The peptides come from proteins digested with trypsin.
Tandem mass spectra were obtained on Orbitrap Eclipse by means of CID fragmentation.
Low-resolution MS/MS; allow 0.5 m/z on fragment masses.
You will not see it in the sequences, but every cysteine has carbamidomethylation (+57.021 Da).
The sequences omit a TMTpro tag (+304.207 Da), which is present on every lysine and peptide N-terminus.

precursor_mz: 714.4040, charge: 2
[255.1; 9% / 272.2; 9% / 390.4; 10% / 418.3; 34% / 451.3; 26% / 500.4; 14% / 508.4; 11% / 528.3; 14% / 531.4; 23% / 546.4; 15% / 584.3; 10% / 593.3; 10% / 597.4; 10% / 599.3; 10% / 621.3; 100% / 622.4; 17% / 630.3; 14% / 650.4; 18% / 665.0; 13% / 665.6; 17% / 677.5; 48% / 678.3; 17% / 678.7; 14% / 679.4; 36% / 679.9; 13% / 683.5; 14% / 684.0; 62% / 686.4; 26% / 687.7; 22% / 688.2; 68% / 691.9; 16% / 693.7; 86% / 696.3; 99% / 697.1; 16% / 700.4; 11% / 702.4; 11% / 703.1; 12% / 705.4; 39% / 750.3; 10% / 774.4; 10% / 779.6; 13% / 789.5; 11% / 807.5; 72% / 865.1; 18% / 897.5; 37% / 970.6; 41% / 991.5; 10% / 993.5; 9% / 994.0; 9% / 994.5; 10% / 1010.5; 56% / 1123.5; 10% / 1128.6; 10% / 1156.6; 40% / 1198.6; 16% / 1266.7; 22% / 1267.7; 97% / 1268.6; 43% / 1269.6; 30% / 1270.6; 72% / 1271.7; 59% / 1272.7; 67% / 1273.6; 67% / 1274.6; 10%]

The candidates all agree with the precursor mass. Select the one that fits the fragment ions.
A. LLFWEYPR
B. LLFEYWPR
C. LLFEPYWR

B
Series b and y, matched ions: 9 for A, 11 for B and 8 for C.

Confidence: 99%
Matched peaks:
255.1 y2-NH3
272.2 y2
390.4 a1
418.3 b1
531.4 b2
621.3 y4
622.4 y4 iso1
650.4 a3
705.4 prec-H2O++
750.3 y5
789.5 b4-H2O
807.5 b4
897.5 y6
970.6 b5
1010.5 y7
1128.6 a6
1156.6 b6